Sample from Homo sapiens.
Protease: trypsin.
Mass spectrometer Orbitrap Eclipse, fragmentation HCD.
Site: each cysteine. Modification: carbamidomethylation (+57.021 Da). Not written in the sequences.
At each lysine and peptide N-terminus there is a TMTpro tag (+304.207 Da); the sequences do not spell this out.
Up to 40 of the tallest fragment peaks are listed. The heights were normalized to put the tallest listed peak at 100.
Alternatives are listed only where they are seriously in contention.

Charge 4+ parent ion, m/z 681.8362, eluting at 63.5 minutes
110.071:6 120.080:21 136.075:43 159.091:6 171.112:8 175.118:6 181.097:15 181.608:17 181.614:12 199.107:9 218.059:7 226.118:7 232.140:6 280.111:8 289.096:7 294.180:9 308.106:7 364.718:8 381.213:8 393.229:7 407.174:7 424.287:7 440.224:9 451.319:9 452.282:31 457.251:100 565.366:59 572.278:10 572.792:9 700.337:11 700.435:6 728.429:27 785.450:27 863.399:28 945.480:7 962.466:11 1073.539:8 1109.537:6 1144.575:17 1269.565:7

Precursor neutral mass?
With 1.00728 as the proton mass, (m/z − 1.00728) × 4 = 2723.316 Da.

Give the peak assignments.
y1 +R (175.118); y2 +G (232.140); y4 +PQ (457.251); y5 +D (572.278); y6 +Q (700.337); y7 +Y (863.399); y8 +V (962.466); y9 +F (1109.537); y10 +C (1269.565); b1 +F (452.282); b2 +L (565.366); b3 +Y (728.429); b4 +G (785.450); b5 +C (945.480); b6 +Q (1073.539); b7 +A (1144.575); y4-17 (440.224); a1 (424.287); a3 (700.435); internal-PT-28 (171.112); internal-PT-18 (181.097); internal-PT (199.107); internal-GC (218.059); internal-PQ (226.118); internal-CF-28 (280.111); internal-CQ (289.096); internal-CF (308.106); internal-CFV (407.174); Imm-F (120.080); Imm-Y (136.075)

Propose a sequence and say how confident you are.
FLYGCQAPTICFVYQDPQGR - very high

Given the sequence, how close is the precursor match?
-0.1 ppm, based on a calculated m/z of 681.8363.

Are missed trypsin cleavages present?
The peptide contains none.

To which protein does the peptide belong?
DNA damage-binding protein 1 (DDB1, Q16531), residues 169 to 188.